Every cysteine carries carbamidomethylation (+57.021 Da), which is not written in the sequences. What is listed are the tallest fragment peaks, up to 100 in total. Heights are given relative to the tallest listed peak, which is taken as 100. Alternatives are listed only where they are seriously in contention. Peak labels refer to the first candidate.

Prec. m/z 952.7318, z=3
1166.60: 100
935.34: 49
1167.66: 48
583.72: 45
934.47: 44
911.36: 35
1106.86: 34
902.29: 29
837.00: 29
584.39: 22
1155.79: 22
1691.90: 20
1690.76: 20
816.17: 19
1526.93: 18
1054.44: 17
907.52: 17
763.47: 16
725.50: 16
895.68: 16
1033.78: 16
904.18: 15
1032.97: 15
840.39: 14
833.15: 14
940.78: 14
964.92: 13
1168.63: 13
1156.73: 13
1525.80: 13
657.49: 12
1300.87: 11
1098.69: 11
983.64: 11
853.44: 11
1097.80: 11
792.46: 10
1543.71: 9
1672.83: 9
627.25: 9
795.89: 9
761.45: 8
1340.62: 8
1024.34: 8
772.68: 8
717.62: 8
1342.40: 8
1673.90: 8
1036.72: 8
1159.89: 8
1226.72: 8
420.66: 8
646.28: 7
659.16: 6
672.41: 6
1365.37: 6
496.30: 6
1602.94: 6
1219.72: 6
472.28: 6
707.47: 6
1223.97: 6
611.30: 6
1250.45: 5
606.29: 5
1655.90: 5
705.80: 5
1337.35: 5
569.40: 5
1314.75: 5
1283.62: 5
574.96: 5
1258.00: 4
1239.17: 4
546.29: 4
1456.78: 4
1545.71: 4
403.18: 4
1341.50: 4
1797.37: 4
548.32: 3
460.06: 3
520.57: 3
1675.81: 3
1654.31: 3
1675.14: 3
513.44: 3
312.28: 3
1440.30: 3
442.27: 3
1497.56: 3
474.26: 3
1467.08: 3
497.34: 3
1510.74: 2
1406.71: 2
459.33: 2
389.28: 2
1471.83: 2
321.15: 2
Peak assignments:
442.27: b5-NH3+
459.33: b5+
496.30: y4+
497.34: y4+ isotope
546.29: b6+
583.72: y11++
611.30: y5+
627.25: b7-H2O+
657.49: y12++
707.47: y6-H2O+
725.50: y6+
763.47: b15-H2O++
772.68: b15++
792.46: b8+
816.17: y15++
837.00: b16-H2O++
840.39: y7+
902.29: y17++
907.52: b9+
911.36: y8+
1032.97: y19++
1054.44: b10+
1106.86: y20++
1155.79: b11+ or y21++
1166.60: y11+
1167.66: y11+ isotope
1226.72: b12+
1300.87: y24++
1456.78: b14+
1543.71: b15+
1672.83: b16-H2O+
1673.90: b16-H2O+ isotope
1690.76: b16+
1691.90: b16+ isotope
Proposed peptides:
* NAASDSVFDFTADDSFPSAADNDSSFR	0.99
PTMs: none | Molecular formula: C121H170N32O49 | Theoretical neutral mass: 2855.1794 Da | Matched intensity: 53% | Backbone bonds with an ion: 16 of 26 | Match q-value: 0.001 | Measured neutral mass: 2855.174 Da | Order taken from the database: N1-A3, S4-D5, T11-A12, P17-A19, S24-R27

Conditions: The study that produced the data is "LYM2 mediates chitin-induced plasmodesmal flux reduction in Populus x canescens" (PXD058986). organism=Populus tremula x Populus alba. The sample: strain: INRA 717-1B4; material: leaf; extract: chitin bead affinity pull-down, SDS-PAGE gel slice in-gel tryptic digest. Proteolytic enzyme: trypsin. Instrument used: LTQ Orbitrap Velos. Fragment tolerance: 0.5 m/z.